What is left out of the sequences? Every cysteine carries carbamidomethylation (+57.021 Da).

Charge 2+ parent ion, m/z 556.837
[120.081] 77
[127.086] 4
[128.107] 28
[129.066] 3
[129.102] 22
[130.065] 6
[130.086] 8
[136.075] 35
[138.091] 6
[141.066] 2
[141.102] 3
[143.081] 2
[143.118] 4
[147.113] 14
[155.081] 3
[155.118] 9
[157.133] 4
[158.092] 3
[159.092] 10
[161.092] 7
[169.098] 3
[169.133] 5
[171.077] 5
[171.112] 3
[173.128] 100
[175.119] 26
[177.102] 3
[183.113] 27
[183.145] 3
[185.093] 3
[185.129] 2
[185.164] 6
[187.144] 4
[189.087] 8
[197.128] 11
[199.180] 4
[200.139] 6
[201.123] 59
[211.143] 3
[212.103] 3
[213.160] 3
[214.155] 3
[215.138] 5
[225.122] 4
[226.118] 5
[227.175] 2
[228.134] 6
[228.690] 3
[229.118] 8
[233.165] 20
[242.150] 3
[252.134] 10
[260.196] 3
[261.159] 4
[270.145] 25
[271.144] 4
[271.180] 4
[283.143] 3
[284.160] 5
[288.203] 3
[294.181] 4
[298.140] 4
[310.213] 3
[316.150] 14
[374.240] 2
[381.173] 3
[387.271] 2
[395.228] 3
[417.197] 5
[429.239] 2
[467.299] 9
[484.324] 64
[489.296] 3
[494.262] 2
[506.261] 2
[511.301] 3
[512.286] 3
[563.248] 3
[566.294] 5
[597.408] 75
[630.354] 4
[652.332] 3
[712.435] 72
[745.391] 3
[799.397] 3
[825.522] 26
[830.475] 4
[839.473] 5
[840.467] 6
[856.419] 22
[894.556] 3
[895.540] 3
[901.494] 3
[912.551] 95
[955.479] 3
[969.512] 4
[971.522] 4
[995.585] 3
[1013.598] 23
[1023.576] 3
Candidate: VTSLDLPVLR
Chance of being right: 99%
PTMs: none | Elemental formula: C50H89N13O15 | Explained intensity: 59% | Cleavages seen: 9 of 9 | Specificity: one end was not made by the enzyme
Peak labels: 175.119: y1; 288.203: y2; 387.271: y3; 484.324: y4; 597.408: y5; 712.435: y6; 825.522: y7; 912.551: y8; 1013.598: y9; 201.123: b2; 158.092: y1-NH3; 467.299: y4-NH3; 995.585: y9-H2O; 183.113: b2-H2O; 270.145: b3-H2O; 173.128: a2; 161.092: internal TS-CO; 169.133: internal PV-CO; 171.077: internal TS-H2O; 185.164: internal VL-CO; 189.087: internal TS; 197.128: internal PV; 211.143: internal LP; 213.160: internal VL; 229.118: internal LD; 298.140: internal SLD-H2O; 310.213: internal LPV; 316.150: internal SLD; 417.197: internal TSLD

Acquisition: Digestion was done with trypsin. Note that the data were acquired on Q Exactive HF with HCD fragmentation.